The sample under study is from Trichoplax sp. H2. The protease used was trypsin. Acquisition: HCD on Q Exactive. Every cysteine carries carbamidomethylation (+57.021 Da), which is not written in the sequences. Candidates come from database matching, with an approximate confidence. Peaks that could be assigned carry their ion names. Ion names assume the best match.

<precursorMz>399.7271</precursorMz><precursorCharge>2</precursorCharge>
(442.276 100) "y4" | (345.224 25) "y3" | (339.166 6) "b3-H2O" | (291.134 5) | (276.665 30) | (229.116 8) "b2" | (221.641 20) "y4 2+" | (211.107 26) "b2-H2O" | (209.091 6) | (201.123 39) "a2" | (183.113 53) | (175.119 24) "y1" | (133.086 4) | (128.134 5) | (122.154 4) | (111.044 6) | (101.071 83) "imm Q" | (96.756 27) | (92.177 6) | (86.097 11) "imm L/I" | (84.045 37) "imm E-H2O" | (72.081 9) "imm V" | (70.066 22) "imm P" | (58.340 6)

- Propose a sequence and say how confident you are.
  EVQPGLR (good, 90%)

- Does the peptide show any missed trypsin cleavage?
  None were missed.

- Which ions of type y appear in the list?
  y1, y3 and y4.

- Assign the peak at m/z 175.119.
  What appears at m/z 175.119 is y1, namely the last residue (R), charge 1+.